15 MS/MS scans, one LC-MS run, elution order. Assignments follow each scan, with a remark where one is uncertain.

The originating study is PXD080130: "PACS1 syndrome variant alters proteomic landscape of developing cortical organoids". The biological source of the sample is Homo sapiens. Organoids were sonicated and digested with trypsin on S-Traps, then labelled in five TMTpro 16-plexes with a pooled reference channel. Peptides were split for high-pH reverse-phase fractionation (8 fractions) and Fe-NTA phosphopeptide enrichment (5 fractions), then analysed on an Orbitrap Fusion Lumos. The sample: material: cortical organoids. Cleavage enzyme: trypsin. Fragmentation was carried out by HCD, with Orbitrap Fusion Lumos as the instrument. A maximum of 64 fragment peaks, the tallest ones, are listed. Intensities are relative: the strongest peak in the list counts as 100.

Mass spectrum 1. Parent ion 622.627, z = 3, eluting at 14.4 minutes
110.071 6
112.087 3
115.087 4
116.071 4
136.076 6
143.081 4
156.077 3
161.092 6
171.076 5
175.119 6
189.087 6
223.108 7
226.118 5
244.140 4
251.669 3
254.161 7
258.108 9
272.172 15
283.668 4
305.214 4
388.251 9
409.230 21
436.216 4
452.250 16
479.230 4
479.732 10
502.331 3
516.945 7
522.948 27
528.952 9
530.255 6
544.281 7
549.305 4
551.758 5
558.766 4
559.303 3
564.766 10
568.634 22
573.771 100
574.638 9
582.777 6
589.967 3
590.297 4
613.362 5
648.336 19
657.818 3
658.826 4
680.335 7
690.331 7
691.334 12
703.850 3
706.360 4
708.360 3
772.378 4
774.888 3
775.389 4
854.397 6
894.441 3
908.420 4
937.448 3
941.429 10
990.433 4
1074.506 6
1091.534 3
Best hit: [+304.2071]-M[+15.9949]PQPSSGRES[+79.9663]PRH (75%); or [+304.2071]-M[+15.9949]PQPS[+79.9663]SGRESPRH (5%); or [+304.2071]-M[+15.9949]PQPSS[+79.9663]GRESPRH (5%)
The site of the modification is ambiguous.
Annotation for the leading candidate: 156.077 y1 | 409.230 y3 | 452.250 b1 | 549.305 b2 | 1091.534 y10-H3PO4 | 658.826 y12-H3PO4²⁺ | 613.362 b3-CH4SO | 680.335 b10-H3PO4²⁺ | 589.967 prec-H3PO4³⁺ | 110.071 immonium H | 112.087 immonium R-NH3 | 305.214 whole tag | 590.297 prec-H3PO4³⁺+i

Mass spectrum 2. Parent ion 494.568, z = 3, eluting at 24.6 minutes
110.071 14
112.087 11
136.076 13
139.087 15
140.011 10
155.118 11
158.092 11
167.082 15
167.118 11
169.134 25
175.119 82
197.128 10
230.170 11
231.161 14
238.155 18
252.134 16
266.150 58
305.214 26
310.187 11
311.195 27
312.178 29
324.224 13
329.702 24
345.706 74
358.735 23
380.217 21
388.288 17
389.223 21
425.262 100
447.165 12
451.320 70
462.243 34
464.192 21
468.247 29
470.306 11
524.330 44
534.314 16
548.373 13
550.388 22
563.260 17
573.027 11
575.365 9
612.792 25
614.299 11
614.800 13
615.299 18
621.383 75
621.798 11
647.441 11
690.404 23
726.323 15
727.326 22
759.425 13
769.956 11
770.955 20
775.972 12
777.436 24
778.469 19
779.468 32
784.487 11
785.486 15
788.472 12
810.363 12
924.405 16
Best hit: [+304.2071]-RNT[+79.9663]YVC[+57.0215]ER (90%)
Annotation: 175.119 y1 | 464.192 y3 | 563.260 y4 | 726.323 y5 | 231.161 b1²⁺ | 158.092 y1-NH3 | 447.165 y3-NH3 | 329.702 b3-H3PO4²⁺ | 112.087 immonium R-NH3 | 136.076 immonium Y | 305.214 whole tag

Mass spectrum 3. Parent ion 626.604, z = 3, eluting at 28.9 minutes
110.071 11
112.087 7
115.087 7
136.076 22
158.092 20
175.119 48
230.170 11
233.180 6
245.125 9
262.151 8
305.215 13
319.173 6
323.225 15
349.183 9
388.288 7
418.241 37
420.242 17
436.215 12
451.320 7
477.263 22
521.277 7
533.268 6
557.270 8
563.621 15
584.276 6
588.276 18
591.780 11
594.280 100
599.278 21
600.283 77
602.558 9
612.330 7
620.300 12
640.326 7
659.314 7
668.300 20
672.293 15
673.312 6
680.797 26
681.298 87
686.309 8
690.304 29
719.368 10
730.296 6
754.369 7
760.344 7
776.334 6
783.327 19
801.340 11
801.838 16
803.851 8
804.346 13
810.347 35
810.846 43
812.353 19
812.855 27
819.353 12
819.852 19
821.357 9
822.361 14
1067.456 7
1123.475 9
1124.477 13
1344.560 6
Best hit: [+304.2071]-DGYGGS[+79.9663]RDSYSSSR (75%); or [+304.2071]-DGYGGSRDS[+79.9663]YSSSR (20%)
The site of the modification is ambiguous.
Annotation for the leading candidate: 175.119 y1 | 262.151 y2 | 349.183 y3 | 436.215 y4 | 599.278 y5 | 686.309 y6 | 801.340 y7 | 420.242 b1 | 477.263 b2 | 640.326 b3 | 754.369 b5 | 158.092 y1-NH3 | 245.125 y2-NH3 | 668.300 y6-H2O | 783.327 y7-H2O | 680.797 y13-H3PO4²⁺ | 612.330 a3 | 112.087 immonium R-NH3 | 136.076 immonium Y | 305.215 whole tag

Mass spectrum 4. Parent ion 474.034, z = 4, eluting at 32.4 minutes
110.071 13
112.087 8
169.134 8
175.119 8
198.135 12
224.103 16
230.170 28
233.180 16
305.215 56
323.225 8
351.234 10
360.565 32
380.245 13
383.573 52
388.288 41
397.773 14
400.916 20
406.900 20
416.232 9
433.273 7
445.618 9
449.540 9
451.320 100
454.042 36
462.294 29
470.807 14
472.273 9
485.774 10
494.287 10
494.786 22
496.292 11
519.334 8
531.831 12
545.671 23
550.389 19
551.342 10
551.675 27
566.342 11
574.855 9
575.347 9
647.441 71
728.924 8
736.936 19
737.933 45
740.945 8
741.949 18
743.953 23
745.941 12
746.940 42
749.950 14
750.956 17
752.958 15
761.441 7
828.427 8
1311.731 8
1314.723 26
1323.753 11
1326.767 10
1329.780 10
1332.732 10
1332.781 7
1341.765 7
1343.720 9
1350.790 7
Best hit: [+304.2071]-GK[+304.2071]ERS[+79.9663]PVK[+304.2071] (99%)
Annotation: 451.320 y1 | 550.389 y2 | 647.441 y3 | 485.774 y5²⁺ | 397.773 b2²⁺ | 462.294 b3²⁺ | 360.565 b4³⁺ | 416.232 b5³⁺ | 531.831 b4-NH3²⁺ | 574.855 b5-H3PO4²⁺ | 449.540 prec-H3PO4⁴⁺ | 112.087 immonium R-NH3 | 305.215 whole tag

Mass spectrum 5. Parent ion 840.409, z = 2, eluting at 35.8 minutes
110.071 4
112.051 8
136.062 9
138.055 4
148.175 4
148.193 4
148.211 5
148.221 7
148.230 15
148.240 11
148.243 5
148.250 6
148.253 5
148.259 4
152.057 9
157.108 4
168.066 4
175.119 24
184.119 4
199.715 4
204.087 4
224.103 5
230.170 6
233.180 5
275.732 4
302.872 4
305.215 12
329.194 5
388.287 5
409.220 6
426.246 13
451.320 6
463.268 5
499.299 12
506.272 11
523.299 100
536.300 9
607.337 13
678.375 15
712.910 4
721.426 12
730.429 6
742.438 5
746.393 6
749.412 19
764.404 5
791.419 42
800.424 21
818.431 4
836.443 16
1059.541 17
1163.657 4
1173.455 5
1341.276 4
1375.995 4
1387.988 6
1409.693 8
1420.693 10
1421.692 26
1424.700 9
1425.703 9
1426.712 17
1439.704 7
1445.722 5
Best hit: [+304.2071]-GSSAAASPGS[+79.9663]PPPGR (90%); or [+304.2071]-GSSAAAS[+79.9663]PGSPPPGR (10%)
The site of the modification is ambiguous.
Annotation for the leading candidate: 175.119 y1 | 329.194 y3 | 426.246 y4 | 523.299 y5 | 536.300 b3 | 607.337 b4 | 678.375 b5 | 749.412 b6 | 836.443 b7 | 157.108 y1-H2O | 409.220 y4-NH3 | 506.272 y5-NH3 | 746.393 y8-H3PO4 | 818.431 b7-H2O | 1059.541 b10-H3PO4 | 791.419 prec-H3PO4²⁺ | 305.215 whole tag

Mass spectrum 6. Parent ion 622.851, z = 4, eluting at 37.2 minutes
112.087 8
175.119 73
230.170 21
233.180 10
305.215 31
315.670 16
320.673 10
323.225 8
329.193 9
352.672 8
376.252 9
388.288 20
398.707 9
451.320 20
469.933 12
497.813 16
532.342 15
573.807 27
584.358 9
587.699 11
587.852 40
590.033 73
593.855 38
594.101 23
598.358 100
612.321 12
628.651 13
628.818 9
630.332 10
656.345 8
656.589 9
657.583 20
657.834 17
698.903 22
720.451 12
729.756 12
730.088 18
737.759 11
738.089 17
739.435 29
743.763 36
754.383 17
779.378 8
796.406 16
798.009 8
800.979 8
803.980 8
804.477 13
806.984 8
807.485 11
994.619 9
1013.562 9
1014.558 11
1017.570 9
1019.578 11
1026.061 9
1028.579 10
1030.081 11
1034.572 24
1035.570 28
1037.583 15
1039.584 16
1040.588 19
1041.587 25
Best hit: [+304.2071]-AGK[+304.2071]EPAK[+304.2071]PS[+79.9663]PSRDR (90%)
Annotation: 175.119 y1 | 630.332 y5 | 315.670 y5²⁺ | 376.252 b1 | 994.619 b4 | 497.813 b4²⁺ | 798.009 b7²⁺ | 532.342 b7³⁺ | 612.321 y5-H2O | 796.406 y7-H3PO4 | 398.707 y7-H3PO4²⁺ | 698.903 y10-H3PO4²⁺ | 1013.562 b11-NH3²⁺ | 598.358 prec-H3PO4⁴⁺ | 112.087 immonium R-NH3 | 305.215 whole tag

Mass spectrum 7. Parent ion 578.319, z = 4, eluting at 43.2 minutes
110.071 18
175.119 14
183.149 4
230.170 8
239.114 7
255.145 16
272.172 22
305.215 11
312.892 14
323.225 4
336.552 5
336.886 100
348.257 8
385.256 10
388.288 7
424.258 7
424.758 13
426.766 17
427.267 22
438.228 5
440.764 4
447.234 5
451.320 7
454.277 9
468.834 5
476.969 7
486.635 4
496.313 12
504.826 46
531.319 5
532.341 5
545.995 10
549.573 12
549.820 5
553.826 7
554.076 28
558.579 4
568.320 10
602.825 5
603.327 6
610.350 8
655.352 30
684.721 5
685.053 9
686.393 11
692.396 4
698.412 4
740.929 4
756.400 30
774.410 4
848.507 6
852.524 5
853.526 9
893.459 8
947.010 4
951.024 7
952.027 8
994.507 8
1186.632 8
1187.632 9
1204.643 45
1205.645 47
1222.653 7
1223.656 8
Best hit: [+304.2071]-RK[+304.2071]DPLTHTSNS[+79.9663]LPR (95%)
Annotation: 175.119 y1 | 272.172 y2 | 385.256 y3 | 504.826 b3²⁺ | 336.886 b3³⁺ | 255.145 y2-NH3 | 454.277 y4-H3PO4 | 568.320 y5-H3PO4 | 655.352 y6-H3PO4 | 756.400 y7-H3PO4 | 893.459 y8-H3PO4 | 447.234 y8-H3PO4²⁺ | 994.507 y9-H3PO4 | 1204.643 y11-H3PO4 | 602.825 y11-H3PO4²⁺ | 496.313 b3-NH3²⁺ | 553.826 prec-H3PO4⁴⁺ | 239.114 internal-TH | 110.071 immonium H | 305.215 whole tag | 603.327 y11-H3PO4²⁺+i | 1205.645 y11-H3PO4+i

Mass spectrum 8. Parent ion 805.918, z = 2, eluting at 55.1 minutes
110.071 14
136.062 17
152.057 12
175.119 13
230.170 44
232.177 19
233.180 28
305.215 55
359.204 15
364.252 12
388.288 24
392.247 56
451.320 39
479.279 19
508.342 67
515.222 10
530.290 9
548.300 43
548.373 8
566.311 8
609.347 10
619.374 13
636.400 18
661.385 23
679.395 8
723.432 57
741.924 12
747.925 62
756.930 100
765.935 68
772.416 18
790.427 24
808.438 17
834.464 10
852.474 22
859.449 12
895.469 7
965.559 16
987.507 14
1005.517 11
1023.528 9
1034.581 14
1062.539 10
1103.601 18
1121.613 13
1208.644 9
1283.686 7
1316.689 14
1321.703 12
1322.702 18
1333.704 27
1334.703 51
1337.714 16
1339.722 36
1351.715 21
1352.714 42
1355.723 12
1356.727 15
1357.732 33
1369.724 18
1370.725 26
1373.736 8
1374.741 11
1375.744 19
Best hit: [+304.2071]-SSS[+79.9663]LESQGK[+304.2071] (95%)
Annotation: 451.320 y1 | 508.342 y2 | 636.400 y3 | 723.432 y4 | 852.474 y5 | 965.559 y6 | 392.247 b1 | 479.279 b2 | 619.374 y3-NH3 | 834.464 y5-H2O | 1034.581 y7-H3PO4 | 1121.613 y8-H3PO4 | 548.300 b3-H3PO4 | 661.385 b4-H3PO4 | 790.427 b5-H3PO4 | 1005.517 b7-H3PO4 | 1062.539 b8-H3PO4 | 364.252 a1 | 756.930 prec-H3PO4²⁺ | 305.215 whole tag

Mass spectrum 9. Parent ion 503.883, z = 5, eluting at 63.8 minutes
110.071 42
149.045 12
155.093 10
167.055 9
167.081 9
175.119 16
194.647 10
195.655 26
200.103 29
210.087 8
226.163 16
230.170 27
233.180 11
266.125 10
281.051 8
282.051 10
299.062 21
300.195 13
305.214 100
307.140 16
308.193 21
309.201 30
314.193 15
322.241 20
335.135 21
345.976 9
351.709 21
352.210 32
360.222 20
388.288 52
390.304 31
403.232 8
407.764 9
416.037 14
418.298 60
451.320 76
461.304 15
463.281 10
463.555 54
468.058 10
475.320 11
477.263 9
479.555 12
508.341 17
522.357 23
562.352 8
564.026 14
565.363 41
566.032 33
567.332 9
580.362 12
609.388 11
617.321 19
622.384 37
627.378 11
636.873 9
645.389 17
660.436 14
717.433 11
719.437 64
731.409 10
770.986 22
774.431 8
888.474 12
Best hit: [+304.2071]-IGST[+79.9663]ENLK[+304.2071]HQPGGGK[+304.2071] (95%); or [+304.2071]-IGS[+79.9663]TENLK[+304.2071]HQPGGGK[+304.2071] (5%)
The site of the modification is ambiguous.
Annotation for the leading candidate: 451.320 y1 | 226.163 y1²⁺ | 508.341 y2 | 565.363 y3 | 622.384 y4 | 719.437 y5 | 360.222 y5²⁺ | 418.298 b1 | 475.320 b2 | 562.352 b3 | 351.709 y5-NH3²⁺ | 645.389 b4-H3PO4 | 774.431 b5-H3PO4 | 888.474 b6-H3PO4 | 717.433 b8-H3PO4²⁺ | 390.304 a1 | 660.436 internal-NLK[+304.2071] | 110.071 immonium H | 305.214 whole tag

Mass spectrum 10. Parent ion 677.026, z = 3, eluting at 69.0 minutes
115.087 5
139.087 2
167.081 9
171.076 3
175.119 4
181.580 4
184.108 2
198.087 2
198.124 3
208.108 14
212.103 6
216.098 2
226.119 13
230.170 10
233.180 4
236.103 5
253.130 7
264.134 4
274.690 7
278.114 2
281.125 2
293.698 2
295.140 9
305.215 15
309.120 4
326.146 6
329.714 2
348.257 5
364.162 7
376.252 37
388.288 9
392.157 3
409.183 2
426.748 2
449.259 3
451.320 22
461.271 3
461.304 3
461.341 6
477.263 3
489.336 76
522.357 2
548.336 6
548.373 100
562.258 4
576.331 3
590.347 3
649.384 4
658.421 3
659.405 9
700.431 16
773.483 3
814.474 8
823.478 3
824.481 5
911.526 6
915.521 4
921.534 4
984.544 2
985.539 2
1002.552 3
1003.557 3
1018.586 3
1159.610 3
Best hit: [+304.2071]-ALPNNTSSS[+79.9663]PQPK[+304.2071] (80%); or [+304.2071]-ALPNNTSS[+79.9663]SPQPK[+304.2071] (15%)
The site of the modification is ambiguous.
Annotation for the leading candidate: 451.320 y1 | 548.373 y2 | 274.690 y2²⁺ | 773.483 y4 | 376.252 b1 | 489.336 b2 | 700.431 b4 | 814.474 b5 | 915.521 b6 | 1002.552 b7 | 658.421 y3-H2O | 659.405 y3-NH3 | 984.544 b7-H2O | 348.257 a1 | 461.341 a2 | 184.108 internal-PN-CO | 198.087 internal-NT-H2O | 198.124 internal-PQ-CO | 212.103 internal-PN | 216.098 internal-NT | 226.119 internal-PQ | 326.146 internal-PNN | 305.215 whole tag | 985.539 b7-H2O+i | 1003.557 b7+i

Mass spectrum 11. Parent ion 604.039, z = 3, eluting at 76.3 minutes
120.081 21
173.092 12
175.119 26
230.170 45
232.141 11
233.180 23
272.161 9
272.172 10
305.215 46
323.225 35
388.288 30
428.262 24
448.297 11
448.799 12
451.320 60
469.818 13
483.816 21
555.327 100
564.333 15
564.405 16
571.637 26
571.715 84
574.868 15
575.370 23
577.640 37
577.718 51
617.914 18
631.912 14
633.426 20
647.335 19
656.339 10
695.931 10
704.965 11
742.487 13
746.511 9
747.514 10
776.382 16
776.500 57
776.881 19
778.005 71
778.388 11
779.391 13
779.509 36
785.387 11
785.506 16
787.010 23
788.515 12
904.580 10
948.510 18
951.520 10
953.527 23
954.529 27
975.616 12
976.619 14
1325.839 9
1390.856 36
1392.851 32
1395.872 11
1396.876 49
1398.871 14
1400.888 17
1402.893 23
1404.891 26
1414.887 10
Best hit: [+304.2071]-K[+304.2071]ASAIS[+79.9663]IK[+304.2071] (90%)
Annotation: 451.320 y1 | 564.405 y2 | 448.297 b3²⁺ | 483.816 b4²⁺ | 633.426 y3-H3PO4 | 746.511 y4-H3PO4 | 904.580 y6-H3PO4 | 975.616 y7-H3PO4 | 574.868 b6-H3PO4²⁺ | 305.215 whole tag | 448.799 b3²⁺+i | 976.619 y7-H3PO4+i

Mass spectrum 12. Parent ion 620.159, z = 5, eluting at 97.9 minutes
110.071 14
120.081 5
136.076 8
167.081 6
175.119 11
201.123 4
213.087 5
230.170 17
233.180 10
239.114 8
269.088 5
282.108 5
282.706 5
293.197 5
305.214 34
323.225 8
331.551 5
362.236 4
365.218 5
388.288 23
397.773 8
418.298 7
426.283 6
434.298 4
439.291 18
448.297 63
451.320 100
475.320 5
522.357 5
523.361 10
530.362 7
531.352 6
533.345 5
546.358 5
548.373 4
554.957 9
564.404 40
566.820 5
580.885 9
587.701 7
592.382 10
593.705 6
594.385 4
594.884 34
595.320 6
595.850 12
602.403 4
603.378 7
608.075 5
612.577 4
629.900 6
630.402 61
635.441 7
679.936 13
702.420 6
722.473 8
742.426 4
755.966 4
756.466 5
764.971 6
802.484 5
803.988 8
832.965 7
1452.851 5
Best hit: [+304.2071]-GK[+304.2071]TPPVAVTS[+79.9663]PITHTAQSALK[+304.2071] (75%); or [+304.2071]-GK[+304.2071]TPPVAVT[+79.9663]SPITHTAQSALK[+304.2071] (10%); or [+304.2071]-GK[+304.2071]TPPVAVTSPITHT[+79.9663]AQSALK[+304.2071] (5%); or [+304.2071]-GK[+304.2071]TPPVAVTSPIT[+79.9663]HTAQSALK[+304.2071] (5%)
The site of the modification is ambiguous.
Annotation for the leading candidate: 451.320 y1 | 564.404 y2 | 282.706 y2²⁺ | 635.441 y3 | 722.473 y4 | 362.236 b1 | 397.773 b2²⁺ | 448.297 b3²⁺ | 594.884 b6²⁺ | 630.402 b7²⁺ | 679.936 b8²⁺ | 434.298 y1-NH3 | 1452.851 y11-H2O | 439.291 b3-H2O²⁺ | 764.971 b10-H3PO4²⁺ | 201.123 internal-VT | 239.114 internal-TH | 365.218 internal-PPVA | 110.071 immonium H | 305.214 whole tag

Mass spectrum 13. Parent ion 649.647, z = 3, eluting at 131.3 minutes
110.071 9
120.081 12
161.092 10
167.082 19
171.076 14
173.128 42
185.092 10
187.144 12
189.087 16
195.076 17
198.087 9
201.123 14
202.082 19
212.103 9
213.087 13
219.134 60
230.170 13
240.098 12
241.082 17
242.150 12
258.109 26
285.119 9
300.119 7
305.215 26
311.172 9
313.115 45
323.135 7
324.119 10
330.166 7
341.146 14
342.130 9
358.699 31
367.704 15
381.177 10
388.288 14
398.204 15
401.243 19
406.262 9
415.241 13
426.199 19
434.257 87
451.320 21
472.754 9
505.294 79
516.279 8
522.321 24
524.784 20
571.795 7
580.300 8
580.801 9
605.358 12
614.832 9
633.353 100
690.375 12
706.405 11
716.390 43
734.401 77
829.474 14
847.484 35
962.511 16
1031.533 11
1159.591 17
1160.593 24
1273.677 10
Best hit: [+304.2071]-EAQTLDS[+79.9663]QIQETSI (95%)
Annotation: 219.134 y2 | 434.257 b1 | 505.294 b2 | 633.353 b3 | 734.401 b4 | 847.484 b5 | 962.511 b6 | 201.123 y2-H2O | 716.390 b4-H2O | 829.474 b5-H2O | 1031.533 b7-H3PO4 | 1159.591 b8-H3PO4 | 406.262 a1 | 605.358 a3 | 706.405 a4 | 161.092 internal-TS-CO | 171.076 internal-TS-H2O | 189.087 internal-TS | 240.098 internal-QE-H2O | 242.150 internal-QI | 258.109 internal-QE | 330.166 internal-TLD | 305.215 whole tag

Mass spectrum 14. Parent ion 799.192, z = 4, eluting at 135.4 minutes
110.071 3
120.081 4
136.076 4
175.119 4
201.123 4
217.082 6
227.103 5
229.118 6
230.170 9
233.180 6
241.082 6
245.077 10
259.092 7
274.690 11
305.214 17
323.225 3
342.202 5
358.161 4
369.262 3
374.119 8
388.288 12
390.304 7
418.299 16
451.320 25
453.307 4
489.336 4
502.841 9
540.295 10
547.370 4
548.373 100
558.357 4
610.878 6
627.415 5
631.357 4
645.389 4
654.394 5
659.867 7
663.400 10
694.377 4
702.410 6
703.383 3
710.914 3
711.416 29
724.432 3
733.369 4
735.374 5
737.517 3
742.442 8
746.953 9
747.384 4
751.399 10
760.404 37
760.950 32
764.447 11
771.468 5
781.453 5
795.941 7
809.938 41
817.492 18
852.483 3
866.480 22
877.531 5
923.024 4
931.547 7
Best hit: [+304.2071]-K[+304.2071]VS[+79.9663]VSESNVLLDEEVLTDPK[+304.2071] (98%)
Annotation: 451.320 y1 | 548.373 y2 | 274.690 y2²⁺ | 663.400 y3 | 764.447 y4 | 877.531 y5 | 737.517 b1 | 369.262 b1²⁺ | 659.867 b6²⁺ | 703.383 b7²⁺ | 760.404 b8²⁺ | 809.938 b9²⁺ | 866.480 b10²⁺ | 923.024 b11²⁺ | 645.389 y3-H2O | 453.307 b3-H3PO4²⁺ | 502.841 b4-H3PO4²⁺ | 610.878 b6-H3PO4²⁺ | 654.394 b7-H3PO4²⁺ | 694.377 b7-H2O²⁺ | 711.416 b8-H3PO4²⁺ | 751.399 b8-H2O²⁺ | 760.950 b9-H3PO4²⁺ | 817.492 b10-H3PO4²⁺ | 931.547 b12-H3PO4²⁺ | 201.123 internal-LD-CO | 217.082 internal-SE | 229.118 internal-LD | 241.082 internal-EE-H2O | 245.077 internal-DE | 259.092 internal-EE | 342.202 internal-LLD | 358.161 internal-LDE | 374.119 internal-DEE | 305.214 whole tag

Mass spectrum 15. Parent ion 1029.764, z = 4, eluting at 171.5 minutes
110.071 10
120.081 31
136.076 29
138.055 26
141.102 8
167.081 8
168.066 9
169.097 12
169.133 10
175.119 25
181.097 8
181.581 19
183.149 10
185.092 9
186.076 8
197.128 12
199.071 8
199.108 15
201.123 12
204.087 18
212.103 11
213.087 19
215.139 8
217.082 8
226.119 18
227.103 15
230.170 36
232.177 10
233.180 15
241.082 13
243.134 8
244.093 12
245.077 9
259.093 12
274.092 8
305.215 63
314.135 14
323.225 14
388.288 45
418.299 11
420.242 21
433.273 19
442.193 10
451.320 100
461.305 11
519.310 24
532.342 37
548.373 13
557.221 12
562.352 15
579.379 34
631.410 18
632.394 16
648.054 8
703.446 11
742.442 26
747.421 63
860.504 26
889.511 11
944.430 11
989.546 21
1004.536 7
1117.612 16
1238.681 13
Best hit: [+304.2071]-DVLDIEQFS[+79.9663]T[+79.9663]VK[+304.2071]GVELEPTDQDFYQK[+304.2071] (40%); or [+304.2071]-DVLDIEQFS[+79.9663]TVK[+304.2071]GVELEPT[+79.9663]DQDFYQK[+304.2071] (30%); or [+304.2071]-DVLDIEQFST[+79.9663]VK[+304.2071]GVELEPT[+79.9663]DQDFYQK[+304.2071] (20%)
The site of the modification is ambiguous.
Annotation for the leading candidate: 451.320 y1 | 579.379 y2 | 742.442 y3 | 889.511 y4 | 1004.536 y5 | 420.242 b1 | 519.310 b2 | 632.394 b3 | 747.421 b4 | 860.504 b5 | 989.546 b6 | 1117.612 b7 | 562.352 y2-NH3 | 314.135 internal-PTD | 442.193 internal-PTDQ | 557.221 internal-PTDQD | 120.081 immonium F | 136.076 immonium Y | 305.215 whole tag